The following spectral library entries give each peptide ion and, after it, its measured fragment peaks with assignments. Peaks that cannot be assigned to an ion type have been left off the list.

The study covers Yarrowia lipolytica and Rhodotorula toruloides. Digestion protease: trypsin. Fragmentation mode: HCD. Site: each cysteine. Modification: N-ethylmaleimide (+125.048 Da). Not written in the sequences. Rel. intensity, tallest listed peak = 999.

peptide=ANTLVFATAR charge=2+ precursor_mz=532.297
120.079 48 Imm-F
158.091 31 a2
169.059 72 b2-NH3
175.117 132 y1
186.086 200 b2
187.142 57 internal-TL-CO
197.127 45 internal-TL-H2O
215.137 74 internal-TL
216.096 28 internal-NT
246.154 39 y2
259.138 27 a3
269.123 200 b3-H2O
287.133 276 b3
347.202 56 y3
372.221 26 a4
382.207 130 b4-H2O
383.192 31 b4-NH3
400.219 83 b4
418.239 194 y4
430.752 139 y8-H2O²⁺
481.275 53 b5-H2O
482.261 31 b5-NH3
487.773 78 y9-H2O²⁺
499.287 26 b5
523.290 111 parent-H2O²⁺
565.308 894 y5
664.377 999 y6
777.462 359 y7
860.492 25 y8-H2O
878.509 334 y8
Est. probability: 99%

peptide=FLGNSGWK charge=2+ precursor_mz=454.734
120.080 527 Imm-F
129.101 13 y1-H2O
130.085 17 y1-NH3
147.112 22 y1
159.091 24 Imm-W
233.163 567 a2
261.158 109 b2
333.192 27 y2
381.198 14 y7²⁺
390.212 18 y3
445.728 11 parent-H2O²⁺
477.245 42 y4
591.285 22 y5
630.295 10 y6-H2O
631.286 24 y6-NH3
648.308 999 y6
761.392 270 y7
Est. probability: 99%

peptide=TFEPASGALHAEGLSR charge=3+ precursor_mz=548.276
110.070 27 Imm-H
120.080 53 Imm-F
141.101 22 internal-PA-CO
159.077 12 internal-AS
169.096 25 internal-PA
175.118 23 y1
216.096 14 internal-ASG
221.127 641 a2
231.113 15 b2-H2O
249.122 281 b2
256.128 14 internal-PAS
262.150 12 y2
277.117 33 internal-FE
378.165 76 b3
384.188 30 internal-PASGA
385.201 42 y7²⁺
422.557 131 y13³⁺
432.256 43 y4
441.742 24 y8²⁺
477.258 22 y9²⁺
497.269 30 internal-PASGAL
505.771 82 y10²⁺
561.297 39 y5
575.798 20 y12-H2O²⁺
584.806 144 y12²⁺
624.326 57 y13-H2O²⁺
632.334 114 y6
633.332 999 y13²⁺
688.848 389 y14-H2O²⁺
697.854 135 y14²⁺
769.393 157 y7
882.475 65 y8
953.512 20 y9
1010.536 37 y10
1097.565 59 y11
1168.601 27 y12
Est. probability: 99%

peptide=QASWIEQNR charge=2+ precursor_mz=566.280
159.090 118 Imm-W
172.106 125 a2
175.117 116 y1
182.091 89 b2-H2O
200.101 110 b2
269.123 68 b3-H2O
274.118 69 internal-SW
287.131 64 b3
289.161 46 y2
400.189 49 y3-NH3
417.218 144 y3
456.184 101 b4-NH3
493.240 418 y8-H2O²⁺
546.260 503 y4
557.271 999 parent-H2O²⁺
569.276 42 b5-NH3
659.343 502 y5
845.415 204 y6
932.450 501 y7
1003.484 101 y8
Est. probability: 99%